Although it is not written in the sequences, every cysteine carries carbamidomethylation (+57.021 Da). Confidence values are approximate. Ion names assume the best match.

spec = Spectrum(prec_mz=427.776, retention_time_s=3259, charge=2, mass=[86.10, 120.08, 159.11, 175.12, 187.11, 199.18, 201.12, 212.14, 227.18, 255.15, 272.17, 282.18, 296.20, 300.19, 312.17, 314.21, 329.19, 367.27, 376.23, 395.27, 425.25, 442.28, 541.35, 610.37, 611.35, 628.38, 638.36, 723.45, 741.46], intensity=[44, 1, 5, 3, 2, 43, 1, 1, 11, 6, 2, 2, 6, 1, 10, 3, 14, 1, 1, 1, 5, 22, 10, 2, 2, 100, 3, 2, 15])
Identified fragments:
| m/z | ion |
|---|---|
| 175.12 | y1 +R |
| 272.17 | y2 +P |
| 329.19 | y3 +G |
| 442.28 | y4 +L |
| 541.35 | y5 +V |
| 628.38 | y6 +S |
| 741.46 | y7 +L |
| 227.18 | b2 +LL |
| 314.21 | b3 +S |
| 255.15 | y2-17 |
| 312.17 | y3-17 |
| 425.25 | y4-17 |
| 610.37 | y6-18 |
| 611.35 | y6-17 |
| 723.45 | y7-18 |
| 296.20 | b3-18 |
| 395.27 | b4-18 |
| 199.18 | a2 |
| 159.11 | internal SV-28 |
| 187.11 | internal SV |
| 201.12 | internal LS |
| 282.18 | internal LSV-18 |
| 300.19 | internal LSV |
| 86.10 | immonium L/I |
Suggested sequence: LLSVLGPR
How sure: 99%
Modified residues: none
Explained intensity: 98%
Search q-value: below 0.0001
Species: Pisum sativum
Precursor neutral mass: 853.537 Da
Residues whose order the peaks leave open: none

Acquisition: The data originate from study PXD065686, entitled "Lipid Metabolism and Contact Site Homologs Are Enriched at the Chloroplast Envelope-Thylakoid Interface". Sample from Lathyrus oleraceus. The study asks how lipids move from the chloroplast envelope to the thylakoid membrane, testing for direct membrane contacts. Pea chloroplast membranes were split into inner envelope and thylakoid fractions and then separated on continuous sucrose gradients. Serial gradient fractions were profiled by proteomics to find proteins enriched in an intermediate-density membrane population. Experimental condition: material: chloroplast membrane fraction; extract: sucrose gradient membrane fraction, in-gel tryptic digest. Protease: trypsin. Mass spectrometer used: Orbitrap Eclipse.